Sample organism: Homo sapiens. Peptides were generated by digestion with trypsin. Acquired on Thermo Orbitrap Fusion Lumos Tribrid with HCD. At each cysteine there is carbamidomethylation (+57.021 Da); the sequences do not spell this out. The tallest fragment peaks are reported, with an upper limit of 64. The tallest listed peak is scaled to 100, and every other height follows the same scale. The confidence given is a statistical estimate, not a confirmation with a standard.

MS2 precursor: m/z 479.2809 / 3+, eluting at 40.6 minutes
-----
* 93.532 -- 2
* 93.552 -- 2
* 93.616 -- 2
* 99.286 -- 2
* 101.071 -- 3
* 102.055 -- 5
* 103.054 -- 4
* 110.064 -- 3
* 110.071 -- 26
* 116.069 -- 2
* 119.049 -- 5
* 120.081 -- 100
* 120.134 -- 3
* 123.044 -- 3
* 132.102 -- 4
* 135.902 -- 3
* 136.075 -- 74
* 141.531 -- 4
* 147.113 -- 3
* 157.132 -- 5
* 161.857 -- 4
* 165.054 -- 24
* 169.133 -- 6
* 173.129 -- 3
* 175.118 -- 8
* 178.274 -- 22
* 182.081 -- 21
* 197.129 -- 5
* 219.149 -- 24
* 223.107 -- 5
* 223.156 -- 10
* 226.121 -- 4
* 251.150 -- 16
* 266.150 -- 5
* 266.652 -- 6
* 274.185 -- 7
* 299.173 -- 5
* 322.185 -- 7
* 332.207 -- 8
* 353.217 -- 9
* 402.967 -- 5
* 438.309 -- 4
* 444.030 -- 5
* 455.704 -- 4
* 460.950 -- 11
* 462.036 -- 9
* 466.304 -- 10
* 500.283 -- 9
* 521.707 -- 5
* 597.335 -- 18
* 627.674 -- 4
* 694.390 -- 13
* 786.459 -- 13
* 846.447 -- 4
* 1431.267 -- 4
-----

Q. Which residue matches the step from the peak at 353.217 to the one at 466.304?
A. With a residue mass of 113.084, leucine or isoleucine (L/I) matches the gap of 113.087.

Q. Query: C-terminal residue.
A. Arginine, symbol R.

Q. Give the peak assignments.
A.
mz,ion
175.118,y1 +R
274.185,y2 +V
500.283,y4 +PE
597.335,y5 +P
299.173,y5^2+
694.390,y6 +P
197.129,b2 +PV
353.217,b4 +VG
466.304,b5 +I
169.133,a2
438.309,a5
102.055,imm E
136.075,imm Y

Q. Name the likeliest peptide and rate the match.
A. PVVGIIYPPPEVR (near certain, 99%)

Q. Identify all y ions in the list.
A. y1, y2, y4, y5 and y6.

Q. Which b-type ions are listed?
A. b2, b4 and b5.

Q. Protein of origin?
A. Splicing factor 3A subunit 1 (SF3A1, Q15459), residues 38 to 50.

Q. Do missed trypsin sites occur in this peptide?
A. Zero.